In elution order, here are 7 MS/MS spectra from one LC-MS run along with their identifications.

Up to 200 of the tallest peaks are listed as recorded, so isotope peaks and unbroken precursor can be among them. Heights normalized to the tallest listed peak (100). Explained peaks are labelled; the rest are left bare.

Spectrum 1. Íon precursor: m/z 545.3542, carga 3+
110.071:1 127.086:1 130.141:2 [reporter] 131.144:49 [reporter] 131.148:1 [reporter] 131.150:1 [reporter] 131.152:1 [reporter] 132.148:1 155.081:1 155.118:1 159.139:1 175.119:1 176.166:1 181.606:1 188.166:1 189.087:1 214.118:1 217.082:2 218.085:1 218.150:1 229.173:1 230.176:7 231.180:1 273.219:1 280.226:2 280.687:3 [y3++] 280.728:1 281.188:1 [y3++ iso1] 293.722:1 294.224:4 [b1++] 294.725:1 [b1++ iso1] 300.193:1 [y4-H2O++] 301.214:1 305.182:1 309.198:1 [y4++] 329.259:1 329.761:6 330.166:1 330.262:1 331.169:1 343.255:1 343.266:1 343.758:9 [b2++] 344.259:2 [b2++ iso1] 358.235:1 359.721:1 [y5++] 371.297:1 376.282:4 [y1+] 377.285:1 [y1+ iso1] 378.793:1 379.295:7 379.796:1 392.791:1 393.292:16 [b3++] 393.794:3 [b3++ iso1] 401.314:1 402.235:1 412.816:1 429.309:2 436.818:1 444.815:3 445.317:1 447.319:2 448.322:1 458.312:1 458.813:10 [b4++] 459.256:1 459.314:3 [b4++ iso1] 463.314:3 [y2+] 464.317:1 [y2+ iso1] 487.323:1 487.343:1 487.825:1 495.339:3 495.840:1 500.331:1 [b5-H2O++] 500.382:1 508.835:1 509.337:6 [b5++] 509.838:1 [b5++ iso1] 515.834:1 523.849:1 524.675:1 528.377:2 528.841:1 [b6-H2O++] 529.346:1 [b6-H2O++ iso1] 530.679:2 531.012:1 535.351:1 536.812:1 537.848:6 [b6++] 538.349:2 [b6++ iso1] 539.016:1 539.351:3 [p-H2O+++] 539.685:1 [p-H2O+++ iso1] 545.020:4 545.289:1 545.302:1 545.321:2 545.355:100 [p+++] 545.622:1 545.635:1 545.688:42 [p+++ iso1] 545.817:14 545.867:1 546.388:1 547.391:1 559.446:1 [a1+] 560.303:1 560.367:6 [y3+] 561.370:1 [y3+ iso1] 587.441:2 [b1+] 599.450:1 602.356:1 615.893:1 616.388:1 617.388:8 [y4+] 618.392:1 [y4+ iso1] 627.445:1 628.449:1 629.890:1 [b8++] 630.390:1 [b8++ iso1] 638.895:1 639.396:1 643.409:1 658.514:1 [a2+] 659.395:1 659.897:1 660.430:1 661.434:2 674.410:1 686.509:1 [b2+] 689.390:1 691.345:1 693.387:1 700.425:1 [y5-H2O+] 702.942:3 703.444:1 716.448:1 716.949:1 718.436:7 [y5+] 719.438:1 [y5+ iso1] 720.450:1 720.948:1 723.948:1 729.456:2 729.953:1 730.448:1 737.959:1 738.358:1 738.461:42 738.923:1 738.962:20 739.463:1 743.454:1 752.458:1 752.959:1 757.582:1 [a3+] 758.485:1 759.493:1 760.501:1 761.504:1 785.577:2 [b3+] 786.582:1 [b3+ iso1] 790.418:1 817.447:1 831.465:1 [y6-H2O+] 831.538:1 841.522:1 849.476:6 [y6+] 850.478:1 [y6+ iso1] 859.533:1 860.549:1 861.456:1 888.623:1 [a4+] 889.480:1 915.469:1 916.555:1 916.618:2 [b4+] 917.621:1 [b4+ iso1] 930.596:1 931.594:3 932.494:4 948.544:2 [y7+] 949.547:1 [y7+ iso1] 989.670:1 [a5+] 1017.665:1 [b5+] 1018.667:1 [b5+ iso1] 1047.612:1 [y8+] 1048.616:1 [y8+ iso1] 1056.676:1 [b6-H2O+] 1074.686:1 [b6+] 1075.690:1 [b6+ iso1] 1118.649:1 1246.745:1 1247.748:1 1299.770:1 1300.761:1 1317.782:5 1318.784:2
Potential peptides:
  (tmt)-K(tmt)VVMTGPSK(tmt) [secure]
Bonds covered: 8 of 8
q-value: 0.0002
Neutral mass: 1633.041 Da
Residues whose order the peaks leave open: none

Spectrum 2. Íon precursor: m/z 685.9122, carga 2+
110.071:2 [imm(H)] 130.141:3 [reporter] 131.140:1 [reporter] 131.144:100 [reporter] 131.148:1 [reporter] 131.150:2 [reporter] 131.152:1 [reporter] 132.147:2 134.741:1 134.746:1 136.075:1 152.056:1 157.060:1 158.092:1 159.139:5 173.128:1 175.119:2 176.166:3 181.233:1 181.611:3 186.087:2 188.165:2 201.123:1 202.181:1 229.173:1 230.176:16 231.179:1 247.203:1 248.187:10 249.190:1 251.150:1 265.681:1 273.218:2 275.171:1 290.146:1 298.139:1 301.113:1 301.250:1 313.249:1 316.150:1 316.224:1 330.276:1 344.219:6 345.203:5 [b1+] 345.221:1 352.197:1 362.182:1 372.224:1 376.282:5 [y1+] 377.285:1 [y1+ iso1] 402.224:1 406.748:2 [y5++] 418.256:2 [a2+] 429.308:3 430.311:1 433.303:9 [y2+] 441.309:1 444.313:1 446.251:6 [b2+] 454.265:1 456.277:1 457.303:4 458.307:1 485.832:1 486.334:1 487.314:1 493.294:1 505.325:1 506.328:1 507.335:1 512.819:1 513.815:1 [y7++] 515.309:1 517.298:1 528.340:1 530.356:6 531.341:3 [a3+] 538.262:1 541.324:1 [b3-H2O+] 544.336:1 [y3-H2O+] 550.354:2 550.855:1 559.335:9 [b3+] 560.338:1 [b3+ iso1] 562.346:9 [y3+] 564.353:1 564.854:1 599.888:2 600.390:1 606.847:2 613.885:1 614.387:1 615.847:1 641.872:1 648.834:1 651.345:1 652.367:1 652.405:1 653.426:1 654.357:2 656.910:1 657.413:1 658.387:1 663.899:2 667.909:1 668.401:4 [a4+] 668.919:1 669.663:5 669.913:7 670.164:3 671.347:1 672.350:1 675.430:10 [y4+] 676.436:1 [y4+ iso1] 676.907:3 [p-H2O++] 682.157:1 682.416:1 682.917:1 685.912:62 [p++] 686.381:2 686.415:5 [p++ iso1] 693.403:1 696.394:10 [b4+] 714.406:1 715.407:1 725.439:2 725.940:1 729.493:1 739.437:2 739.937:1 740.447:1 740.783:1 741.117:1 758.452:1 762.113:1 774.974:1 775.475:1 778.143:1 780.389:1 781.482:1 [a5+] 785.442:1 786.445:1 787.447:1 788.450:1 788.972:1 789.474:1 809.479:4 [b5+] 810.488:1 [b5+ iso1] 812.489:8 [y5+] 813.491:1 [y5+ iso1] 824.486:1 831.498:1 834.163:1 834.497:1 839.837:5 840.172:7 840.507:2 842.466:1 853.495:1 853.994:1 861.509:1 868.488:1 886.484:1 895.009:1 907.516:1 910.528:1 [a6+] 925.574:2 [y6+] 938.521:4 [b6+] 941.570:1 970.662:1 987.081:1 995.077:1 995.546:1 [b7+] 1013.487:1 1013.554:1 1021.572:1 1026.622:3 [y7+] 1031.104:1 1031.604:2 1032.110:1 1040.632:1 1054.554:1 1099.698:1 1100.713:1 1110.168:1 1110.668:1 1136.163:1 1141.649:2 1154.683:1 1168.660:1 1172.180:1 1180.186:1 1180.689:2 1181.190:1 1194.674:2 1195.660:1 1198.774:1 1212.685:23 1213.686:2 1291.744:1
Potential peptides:
  (tmt)-DTLHLEGK(tmt) [secure]
Bonds covered: 7 of 7
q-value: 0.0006
Neutral mass: 1369.810 Da
Residues whose order the peaks leave open: none

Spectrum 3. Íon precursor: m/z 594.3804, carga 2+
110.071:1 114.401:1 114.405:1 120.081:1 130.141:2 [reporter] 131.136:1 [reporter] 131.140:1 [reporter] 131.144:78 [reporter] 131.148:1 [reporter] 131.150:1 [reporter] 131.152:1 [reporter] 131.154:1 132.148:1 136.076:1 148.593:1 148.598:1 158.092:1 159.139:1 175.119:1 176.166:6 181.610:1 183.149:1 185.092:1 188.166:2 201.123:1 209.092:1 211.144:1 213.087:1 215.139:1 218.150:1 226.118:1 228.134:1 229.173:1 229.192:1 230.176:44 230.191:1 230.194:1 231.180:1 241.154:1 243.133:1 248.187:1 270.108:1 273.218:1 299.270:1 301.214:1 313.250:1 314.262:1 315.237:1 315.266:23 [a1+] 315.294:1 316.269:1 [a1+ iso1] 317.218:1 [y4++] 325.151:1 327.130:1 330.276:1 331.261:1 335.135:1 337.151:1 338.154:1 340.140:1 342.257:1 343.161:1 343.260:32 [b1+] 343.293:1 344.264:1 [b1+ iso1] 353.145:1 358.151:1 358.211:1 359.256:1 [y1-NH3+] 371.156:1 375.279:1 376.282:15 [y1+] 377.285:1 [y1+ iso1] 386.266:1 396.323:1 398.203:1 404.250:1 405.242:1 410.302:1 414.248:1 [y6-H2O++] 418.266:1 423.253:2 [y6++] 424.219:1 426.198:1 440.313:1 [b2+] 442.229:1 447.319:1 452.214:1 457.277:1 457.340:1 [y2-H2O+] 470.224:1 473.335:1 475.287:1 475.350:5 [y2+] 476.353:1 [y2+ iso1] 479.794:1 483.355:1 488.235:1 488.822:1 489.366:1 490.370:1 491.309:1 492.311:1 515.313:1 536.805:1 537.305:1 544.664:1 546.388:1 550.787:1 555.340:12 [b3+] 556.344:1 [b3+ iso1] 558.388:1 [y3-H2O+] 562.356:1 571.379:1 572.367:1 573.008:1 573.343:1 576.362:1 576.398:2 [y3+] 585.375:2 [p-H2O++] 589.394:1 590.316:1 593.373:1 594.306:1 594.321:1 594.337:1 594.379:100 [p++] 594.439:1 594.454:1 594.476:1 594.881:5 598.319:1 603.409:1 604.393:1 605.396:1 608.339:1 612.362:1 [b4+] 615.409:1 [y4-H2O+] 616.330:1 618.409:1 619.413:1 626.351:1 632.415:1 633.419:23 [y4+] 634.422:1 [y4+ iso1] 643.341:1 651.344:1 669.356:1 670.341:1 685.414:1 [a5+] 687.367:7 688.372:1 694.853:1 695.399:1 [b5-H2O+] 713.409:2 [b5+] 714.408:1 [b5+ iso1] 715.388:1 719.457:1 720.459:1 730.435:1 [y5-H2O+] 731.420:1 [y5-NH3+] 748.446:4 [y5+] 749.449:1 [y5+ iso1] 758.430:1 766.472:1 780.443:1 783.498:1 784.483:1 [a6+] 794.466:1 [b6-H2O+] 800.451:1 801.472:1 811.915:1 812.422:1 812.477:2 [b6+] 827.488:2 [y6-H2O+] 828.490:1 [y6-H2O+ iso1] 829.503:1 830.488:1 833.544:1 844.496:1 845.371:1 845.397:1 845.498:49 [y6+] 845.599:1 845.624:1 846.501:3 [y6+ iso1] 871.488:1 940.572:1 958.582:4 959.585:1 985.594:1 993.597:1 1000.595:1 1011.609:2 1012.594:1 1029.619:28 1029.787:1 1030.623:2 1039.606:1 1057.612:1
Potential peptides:
  (tmt)-LPDGTVK(tmt) [secure]
Bonds covered: 6 of 6
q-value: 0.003
Neutral mass: 1186.746 Da
Residues whose order the peaks leave open: none

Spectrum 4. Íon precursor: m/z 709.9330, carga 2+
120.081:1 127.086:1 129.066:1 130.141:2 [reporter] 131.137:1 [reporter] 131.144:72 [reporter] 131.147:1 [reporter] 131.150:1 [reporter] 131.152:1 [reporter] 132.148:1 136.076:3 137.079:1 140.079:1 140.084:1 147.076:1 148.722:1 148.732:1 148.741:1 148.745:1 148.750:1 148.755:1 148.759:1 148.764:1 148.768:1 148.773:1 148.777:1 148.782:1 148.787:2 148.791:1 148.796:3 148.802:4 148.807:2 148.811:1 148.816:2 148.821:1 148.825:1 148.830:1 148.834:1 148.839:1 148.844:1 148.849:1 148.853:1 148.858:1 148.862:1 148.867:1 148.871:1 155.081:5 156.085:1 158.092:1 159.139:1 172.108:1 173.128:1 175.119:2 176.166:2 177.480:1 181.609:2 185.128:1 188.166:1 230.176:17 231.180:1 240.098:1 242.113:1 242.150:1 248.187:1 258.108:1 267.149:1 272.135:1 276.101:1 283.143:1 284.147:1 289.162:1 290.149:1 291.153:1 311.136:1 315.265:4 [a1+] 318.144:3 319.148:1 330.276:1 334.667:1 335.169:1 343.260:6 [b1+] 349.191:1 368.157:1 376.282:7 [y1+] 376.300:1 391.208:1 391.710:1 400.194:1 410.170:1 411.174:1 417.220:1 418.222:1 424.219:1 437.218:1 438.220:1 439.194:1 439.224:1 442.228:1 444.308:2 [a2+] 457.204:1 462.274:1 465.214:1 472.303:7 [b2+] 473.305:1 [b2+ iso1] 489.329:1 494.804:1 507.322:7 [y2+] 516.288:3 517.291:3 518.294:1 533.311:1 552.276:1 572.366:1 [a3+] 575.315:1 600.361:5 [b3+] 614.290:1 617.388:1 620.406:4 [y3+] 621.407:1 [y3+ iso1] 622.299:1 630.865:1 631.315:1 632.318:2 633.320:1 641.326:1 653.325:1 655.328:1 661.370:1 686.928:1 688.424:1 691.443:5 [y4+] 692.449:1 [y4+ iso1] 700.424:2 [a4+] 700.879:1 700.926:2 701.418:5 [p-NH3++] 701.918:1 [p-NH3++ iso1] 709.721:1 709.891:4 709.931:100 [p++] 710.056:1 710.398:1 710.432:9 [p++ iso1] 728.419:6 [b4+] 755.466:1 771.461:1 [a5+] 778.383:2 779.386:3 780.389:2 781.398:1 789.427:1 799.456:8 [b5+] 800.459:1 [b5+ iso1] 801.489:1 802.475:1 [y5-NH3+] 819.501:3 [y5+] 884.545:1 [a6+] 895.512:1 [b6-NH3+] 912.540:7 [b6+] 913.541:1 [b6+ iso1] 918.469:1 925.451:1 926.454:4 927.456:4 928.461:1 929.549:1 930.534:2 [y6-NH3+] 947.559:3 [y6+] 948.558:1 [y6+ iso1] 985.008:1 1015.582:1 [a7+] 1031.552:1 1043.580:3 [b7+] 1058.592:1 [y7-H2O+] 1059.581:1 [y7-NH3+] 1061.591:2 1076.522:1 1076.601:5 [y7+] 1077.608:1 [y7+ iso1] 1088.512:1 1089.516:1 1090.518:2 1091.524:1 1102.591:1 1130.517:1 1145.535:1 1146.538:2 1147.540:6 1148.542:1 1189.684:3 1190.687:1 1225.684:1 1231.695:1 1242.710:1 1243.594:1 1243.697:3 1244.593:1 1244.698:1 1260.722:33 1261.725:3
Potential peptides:
  (tmt)-LEQQALMK(tmt) [secure]
Bonds covered: 7 of 7
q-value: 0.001
Neutral mass: 1417.851 Da
Residues whose order the peaks leave open: none

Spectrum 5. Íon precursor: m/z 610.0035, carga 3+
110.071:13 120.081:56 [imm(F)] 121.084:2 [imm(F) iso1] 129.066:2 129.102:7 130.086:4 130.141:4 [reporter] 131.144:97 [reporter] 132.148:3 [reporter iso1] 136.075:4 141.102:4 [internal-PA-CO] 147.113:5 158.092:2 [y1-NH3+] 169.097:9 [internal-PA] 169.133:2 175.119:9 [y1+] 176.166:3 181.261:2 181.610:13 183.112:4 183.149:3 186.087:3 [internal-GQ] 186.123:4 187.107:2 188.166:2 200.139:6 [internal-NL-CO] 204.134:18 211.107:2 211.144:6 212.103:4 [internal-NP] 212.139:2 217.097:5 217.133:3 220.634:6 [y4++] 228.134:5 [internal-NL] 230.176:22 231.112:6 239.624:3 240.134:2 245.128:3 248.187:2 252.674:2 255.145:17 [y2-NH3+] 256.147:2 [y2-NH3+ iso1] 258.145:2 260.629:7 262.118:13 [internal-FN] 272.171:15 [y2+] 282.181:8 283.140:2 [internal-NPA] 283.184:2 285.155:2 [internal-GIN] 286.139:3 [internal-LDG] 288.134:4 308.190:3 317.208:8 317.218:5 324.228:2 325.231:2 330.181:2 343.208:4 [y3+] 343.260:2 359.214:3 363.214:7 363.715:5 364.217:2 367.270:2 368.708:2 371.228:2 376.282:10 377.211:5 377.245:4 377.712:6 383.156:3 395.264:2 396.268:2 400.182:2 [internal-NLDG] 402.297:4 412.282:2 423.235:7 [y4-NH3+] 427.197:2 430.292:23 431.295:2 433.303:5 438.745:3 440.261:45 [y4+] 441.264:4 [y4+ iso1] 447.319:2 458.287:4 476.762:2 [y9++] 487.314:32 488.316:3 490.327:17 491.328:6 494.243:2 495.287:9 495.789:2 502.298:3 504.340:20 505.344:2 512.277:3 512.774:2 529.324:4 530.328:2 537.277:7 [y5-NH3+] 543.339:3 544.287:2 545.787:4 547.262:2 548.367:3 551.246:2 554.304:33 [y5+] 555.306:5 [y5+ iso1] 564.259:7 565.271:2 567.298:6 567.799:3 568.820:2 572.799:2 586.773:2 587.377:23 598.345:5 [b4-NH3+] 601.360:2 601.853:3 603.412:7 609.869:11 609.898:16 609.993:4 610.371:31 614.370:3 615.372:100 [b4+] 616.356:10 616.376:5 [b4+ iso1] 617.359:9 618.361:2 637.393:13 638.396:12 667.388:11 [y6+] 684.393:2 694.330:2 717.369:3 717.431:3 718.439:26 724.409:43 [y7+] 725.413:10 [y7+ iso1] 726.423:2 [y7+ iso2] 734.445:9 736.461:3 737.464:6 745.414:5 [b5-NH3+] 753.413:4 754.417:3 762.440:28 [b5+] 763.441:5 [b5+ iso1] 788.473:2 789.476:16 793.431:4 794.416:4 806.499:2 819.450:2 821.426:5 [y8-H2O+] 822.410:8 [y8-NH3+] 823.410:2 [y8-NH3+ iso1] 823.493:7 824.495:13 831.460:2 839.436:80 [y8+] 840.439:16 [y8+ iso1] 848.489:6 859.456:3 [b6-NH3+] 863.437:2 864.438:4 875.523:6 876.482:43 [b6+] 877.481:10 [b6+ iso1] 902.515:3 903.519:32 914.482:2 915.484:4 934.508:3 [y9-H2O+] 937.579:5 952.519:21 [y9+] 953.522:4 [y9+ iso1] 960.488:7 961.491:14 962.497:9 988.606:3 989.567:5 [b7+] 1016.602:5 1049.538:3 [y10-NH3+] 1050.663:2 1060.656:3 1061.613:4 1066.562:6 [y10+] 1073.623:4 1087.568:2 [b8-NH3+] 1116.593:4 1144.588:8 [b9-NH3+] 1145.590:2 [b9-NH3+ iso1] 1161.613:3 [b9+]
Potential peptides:
  (tmt)-SLGQFNLDGINPAPR [secure]
Bonds covered: 11 of 14
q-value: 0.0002
Neutral mass: 1826.989 Da
Residues whose order the peaks leave open: S1-Q4

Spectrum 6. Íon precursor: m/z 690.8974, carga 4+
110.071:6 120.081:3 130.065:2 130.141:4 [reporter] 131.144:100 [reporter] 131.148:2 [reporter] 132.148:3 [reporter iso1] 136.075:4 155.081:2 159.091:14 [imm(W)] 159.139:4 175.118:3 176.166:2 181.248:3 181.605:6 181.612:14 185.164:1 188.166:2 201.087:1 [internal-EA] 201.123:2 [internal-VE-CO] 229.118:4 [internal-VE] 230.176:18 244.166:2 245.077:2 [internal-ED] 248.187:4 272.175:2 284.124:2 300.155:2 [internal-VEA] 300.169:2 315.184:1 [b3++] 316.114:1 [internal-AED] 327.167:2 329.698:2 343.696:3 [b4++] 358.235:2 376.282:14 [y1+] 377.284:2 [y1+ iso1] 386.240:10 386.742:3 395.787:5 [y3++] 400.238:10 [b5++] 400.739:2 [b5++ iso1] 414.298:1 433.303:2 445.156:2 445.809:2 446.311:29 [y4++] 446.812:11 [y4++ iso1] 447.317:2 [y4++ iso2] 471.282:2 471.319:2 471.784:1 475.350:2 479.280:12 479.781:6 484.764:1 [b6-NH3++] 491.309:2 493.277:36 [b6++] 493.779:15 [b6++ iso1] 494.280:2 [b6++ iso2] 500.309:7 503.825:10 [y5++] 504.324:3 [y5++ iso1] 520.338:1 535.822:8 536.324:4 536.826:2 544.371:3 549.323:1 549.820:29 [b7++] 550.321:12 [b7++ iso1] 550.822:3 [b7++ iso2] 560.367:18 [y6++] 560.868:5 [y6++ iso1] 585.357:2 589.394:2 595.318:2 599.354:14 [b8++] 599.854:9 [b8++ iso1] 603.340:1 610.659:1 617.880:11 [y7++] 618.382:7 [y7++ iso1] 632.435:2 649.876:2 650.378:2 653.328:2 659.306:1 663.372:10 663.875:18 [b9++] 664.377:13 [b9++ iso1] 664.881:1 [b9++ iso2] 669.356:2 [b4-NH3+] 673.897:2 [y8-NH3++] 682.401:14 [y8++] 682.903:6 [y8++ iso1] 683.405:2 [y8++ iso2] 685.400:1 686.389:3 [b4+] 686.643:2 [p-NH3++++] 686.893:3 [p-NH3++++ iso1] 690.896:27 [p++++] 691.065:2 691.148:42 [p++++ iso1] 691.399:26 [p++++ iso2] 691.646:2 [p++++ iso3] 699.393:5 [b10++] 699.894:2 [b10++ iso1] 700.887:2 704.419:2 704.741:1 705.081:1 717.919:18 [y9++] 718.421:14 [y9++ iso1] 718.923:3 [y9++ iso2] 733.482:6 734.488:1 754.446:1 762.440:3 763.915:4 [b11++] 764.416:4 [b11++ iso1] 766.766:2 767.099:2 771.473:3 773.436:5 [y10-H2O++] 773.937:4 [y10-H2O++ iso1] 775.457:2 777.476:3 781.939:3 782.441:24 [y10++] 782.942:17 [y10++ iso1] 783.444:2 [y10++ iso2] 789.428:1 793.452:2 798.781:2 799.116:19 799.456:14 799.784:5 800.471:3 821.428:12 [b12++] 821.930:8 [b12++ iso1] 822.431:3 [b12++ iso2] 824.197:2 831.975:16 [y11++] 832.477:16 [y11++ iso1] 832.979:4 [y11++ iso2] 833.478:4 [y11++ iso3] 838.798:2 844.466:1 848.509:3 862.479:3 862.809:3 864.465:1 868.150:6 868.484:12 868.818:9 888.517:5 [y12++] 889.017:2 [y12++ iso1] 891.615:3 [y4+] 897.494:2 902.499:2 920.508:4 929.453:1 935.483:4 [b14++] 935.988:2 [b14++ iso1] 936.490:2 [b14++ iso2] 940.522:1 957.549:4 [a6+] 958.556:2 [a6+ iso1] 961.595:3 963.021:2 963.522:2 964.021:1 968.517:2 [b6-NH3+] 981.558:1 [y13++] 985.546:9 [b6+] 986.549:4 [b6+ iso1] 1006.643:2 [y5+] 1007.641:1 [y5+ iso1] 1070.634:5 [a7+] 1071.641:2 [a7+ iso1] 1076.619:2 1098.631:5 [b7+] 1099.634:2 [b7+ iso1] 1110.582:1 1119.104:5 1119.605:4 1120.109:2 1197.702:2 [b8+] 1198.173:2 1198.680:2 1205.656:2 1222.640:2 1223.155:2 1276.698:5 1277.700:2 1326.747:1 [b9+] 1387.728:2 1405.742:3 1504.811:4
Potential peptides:
  (tmt)-RENGLWIVEAEDIDTGK(tmt)K(tmt) [secure]
Bonds covered: 14 of 17
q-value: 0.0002
Neutral mass: 2759.560 Da
Residues whose order the peaks leave open: R1-N3, G16-K17

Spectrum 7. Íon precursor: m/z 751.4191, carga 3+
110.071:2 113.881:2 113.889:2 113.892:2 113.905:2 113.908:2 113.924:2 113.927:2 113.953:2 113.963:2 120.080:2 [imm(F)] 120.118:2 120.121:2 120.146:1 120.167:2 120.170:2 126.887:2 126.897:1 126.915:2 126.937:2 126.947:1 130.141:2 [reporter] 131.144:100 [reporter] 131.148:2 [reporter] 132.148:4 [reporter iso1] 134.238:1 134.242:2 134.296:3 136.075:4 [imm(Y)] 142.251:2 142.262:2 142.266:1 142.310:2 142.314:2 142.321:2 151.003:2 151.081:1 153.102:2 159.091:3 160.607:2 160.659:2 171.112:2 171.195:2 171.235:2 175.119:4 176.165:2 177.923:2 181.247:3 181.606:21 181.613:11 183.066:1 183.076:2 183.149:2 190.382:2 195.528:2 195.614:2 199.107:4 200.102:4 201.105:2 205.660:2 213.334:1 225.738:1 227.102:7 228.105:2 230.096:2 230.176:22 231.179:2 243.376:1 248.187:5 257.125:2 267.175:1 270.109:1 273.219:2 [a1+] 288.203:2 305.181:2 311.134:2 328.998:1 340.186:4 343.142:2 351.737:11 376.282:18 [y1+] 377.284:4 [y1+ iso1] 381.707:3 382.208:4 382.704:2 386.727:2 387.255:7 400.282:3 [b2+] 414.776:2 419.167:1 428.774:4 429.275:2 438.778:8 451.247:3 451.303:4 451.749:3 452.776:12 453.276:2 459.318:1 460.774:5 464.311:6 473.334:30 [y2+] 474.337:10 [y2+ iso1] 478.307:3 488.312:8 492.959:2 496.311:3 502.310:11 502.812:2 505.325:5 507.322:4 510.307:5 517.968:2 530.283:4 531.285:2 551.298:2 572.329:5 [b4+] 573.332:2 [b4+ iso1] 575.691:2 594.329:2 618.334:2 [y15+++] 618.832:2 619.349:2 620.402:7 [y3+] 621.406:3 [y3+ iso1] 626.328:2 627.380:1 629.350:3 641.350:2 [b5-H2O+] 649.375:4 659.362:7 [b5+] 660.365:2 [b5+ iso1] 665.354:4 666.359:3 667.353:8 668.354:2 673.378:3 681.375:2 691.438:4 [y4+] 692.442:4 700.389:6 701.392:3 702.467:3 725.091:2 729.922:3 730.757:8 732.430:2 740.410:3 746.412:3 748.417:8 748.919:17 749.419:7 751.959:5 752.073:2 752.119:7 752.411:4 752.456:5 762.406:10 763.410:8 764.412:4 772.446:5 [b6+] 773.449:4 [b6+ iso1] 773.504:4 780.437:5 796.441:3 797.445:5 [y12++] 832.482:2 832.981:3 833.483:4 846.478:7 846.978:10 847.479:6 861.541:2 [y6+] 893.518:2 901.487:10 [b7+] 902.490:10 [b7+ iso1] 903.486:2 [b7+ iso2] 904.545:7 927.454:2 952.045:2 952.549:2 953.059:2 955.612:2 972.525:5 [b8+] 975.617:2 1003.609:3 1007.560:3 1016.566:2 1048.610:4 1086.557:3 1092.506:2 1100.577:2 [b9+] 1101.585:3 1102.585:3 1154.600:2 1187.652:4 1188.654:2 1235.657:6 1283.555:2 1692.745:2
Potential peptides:
  (tmt)-AVGDSLEAQQYGIAFPK(tmt) [secure]
Bonds covered: 12 of 16
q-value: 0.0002
Neutral mass: 2251.235 Da
Residues whose order the peaks leave open: A1-V2, G3-D4, Q10-Y11, G12-I13

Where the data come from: Organism(s): Escherichia coli. Experimental condition: strain: DH5-alpha; material: cell lysate digest; medium: LB broth. Proteins were proteolysed with trypsin. The measurements used Orbitrap Fusion as the mass spectrometer and HCD for fragmentation.